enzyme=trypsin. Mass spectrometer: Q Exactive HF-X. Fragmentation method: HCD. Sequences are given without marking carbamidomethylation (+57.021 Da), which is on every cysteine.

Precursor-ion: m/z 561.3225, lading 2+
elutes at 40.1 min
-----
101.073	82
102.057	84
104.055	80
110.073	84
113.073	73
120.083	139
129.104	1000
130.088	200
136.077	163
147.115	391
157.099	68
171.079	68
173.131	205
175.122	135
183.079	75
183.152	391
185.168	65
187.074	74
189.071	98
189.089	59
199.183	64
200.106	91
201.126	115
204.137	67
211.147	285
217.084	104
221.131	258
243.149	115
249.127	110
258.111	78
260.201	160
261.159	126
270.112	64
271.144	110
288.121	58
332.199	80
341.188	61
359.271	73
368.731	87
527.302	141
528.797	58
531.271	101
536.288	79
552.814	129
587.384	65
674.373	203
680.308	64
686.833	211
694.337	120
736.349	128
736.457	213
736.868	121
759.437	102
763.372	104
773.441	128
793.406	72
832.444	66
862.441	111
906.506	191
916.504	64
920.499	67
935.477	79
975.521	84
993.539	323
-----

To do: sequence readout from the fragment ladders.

A neutral mass of 1120.630 Da follows from the precursor at m/z 561.3225 with charge 2+.

Beginning at water plus a proton (19.018), read the y ions from the C-terminus:
y1 147.115: +128.097 = K
y2 260.201: +113.086 = L/I
y3 359.271: +99.070 = V
y5 587.384: +228.113 = perhaps D + L/I, or E + V, or M + P (order unknown)
y7 759.437: +172.053 = perhaps D + G (order unknown)
y8 906.506: +147.069 = F
y9 993.539: +87.033 = S
What is left from the last y ion to MH+: 128.10 = K

Beginning at a proton (1.007), read the b ions from the N-terminus:
b? 763.372: +762.365 = a gap of unknown composition
b? 862.441: +99.069 = V
b? 975.521: +113.080 = L/I
Step from the last b ion to MH+ less water: 128.11 = K

Putting the steps together: KSF{172.053}{228.113}VLK. This is not a full sequence. Leu and Ile weigh the same, so both are written L.

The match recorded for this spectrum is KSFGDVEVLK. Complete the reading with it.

172.053 Da is GD, whose residues add up to 172.048.
228.113 Da is VE, whose residues add up to 228.111.
Whole peptide: calculated 1120.613 Da, measured 1120.630.

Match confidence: confident, 99%
Matched peaks: 129.104 -> y1-18 | 147.115 -> y1 | 993.539 -> y9 | 130.088 -> y1-17 | 906.506 -> y8 | 260.201 -> y2 | 120.083 -> Imm-F | 862.441 -> b8 | 763.372 -> b7 | 759.437 -> y7 | 975.521 -> b9 | 102.057 -> Imm-E | 359.271 -> y3 | 587.384 -> y5